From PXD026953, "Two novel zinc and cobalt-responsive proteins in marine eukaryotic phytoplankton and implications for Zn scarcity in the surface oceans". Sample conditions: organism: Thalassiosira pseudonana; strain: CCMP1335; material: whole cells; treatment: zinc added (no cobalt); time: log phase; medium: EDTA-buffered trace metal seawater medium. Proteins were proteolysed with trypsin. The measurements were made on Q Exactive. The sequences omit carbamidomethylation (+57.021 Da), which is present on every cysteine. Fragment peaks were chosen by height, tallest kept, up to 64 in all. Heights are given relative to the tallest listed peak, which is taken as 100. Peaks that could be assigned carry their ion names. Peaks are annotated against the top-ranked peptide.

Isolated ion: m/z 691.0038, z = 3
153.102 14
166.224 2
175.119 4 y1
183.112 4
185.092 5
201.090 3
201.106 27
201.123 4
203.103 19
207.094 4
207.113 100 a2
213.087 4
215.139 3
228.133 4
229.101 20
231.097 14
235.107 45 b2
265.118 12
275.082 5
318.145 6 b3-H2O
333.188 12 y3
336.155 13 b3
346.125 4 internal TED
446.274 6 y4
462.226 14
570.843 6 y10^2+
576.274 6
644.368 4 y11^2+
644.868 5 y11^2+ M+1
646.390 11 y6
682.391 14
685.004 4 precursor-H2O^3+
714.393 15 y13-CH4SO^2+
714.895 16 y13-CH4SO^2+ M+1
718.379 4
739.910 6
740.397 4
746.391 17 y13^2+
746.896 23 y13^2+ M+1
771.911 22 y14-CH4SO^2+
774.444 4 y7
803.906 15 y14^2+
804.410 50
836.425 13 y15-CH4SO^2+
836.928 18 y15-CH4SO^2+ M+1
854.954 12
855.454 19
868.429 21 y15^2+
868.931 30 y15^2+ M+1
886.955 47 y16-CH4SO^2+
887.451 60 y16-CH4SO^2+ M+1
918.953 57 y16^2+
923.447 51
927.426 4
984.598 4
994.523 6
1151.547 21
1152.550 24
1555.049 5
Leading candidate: AYTEDGM[Oxidation]M[Oxidation]RPIQSLIGTR
Probability correct: 0.99
Formula: C86H143N25O30S2 | Calculated monoisotopic mass: 2069.9874 Da | Mass error: +1.0 ppm | Intensity explained: 60% | From protein: Uncharacterized protein (THAPSDRAFT_24512, B8CAG8) | Position in protein: 97-114 | Measured neutral mass: 2069.990 Da | Order taken from the database: A1-Y2, G6-M7, R9-I11, S13-L14, G16-T17